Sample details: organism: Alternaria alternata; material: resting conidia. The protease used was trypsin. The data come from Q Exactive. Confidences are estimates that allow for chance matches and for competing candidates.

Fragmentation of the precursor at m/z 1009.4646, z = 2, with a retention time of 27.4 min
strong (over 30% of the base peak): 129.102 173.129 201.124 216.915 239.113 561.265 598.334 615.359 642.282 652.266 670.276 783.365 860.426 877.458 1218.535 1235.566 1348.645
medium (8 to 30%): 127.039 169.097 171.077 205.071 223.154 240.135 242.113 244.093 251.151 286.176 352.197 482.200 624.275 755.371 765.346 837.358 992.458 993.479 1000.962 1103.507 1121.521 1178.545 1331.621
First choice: STAGDTHLGGEDFDNRLVN (strong, 90%)
Elemental formula: C83H128N26O33; Monoisotopic mass: 2016.9137 Da; Matched intensity: 74%; Bonds covered: 7 of 18; Termini: one end was not made by the enzyme; Residues the ladder does not order: S1-H7, E11-D12, F13-D14, N15-R16, L17-N19
Peak identities:
171.077  b2-H2O+
223.154  HL-CO internal
239.113  TH internal
242.113  b3-H2O+
244.093  AGD internal
251.151  HL internal
352.197  THL internal
561.265  y9++
598.334  y5-NH3+
615.359  y5+
642.282  a7+
652.266  b7-H2O+
670.276  b7+
755.371  a8+
765.346  b8-H2O+
783.365  b8+
837.358  b16++
860.426  y7-NH3+
877.458  y7+
1000.962  precursor-NH3++
1103.507  y9-H2O+
1121.521  y9+
1178.545  y10+
1218.535  y11-NH3+
1235.566  y11+
1331.621  y12-NH3+
1348.645  y12+